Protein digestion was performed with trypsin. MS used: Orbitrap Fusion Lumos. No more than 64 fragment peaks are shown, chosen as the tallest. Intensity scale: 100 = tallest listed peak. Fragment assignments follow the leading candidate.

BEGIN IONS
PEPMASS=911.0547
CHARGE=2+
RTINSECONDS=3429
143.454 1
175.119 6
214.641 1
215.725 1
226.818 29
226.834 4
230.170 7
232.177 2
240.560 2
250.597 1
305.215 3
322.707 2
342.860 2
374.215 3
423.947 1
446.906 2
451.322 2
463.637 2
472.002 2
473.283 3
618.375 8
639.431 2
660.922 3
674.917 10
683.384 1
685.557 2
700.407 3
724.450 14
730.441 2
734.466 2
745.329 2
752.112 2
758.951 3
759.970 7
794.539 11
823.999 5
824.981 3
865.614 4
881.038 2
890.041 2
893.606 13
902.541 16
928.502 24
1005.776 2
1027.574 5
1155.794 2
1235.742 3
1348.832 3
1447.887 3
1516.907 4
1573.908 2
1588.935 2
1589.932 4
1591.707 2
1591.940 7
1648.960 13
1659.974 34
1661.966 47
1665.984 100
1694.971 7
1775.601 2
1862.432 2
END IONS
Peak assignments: 175.119 is y1 +R | 374.215 is y3 +AQ | 473.283 is y4 +V | 700.407 is y6 +NI | 928.502 is y8 +PM | 1027.574 is y9 +V | 730.441 is y10++ +K(tmtpro) | 794.539 is b2 +(tmtpro)-GK(tmtpro) | 893.606 is b3 +V | 1235.742 is b6 +PMN | 618.375 is b6++ | 1348.832 is b7 +I | 674.917 is b7++ | 1447.887 is b8 +V | 724.450 is b8++ | 759.970 is b9++ +A | 823.999 is b10++ +Q | 683.384 is y6-NH3 | 865.614 is a3 | 902.541 is p-NH3++ | 305.215 is tag ion
Assignment: (tmtpro)-GK(tmtpro)VPMNIVAQR, 99%
Mods: a TMTpro tag on the N-terminus and a TMTpro tag on K2
Formula: C68[13C]14H143N19[15N]4O20S
Mass error: -0.2 ppm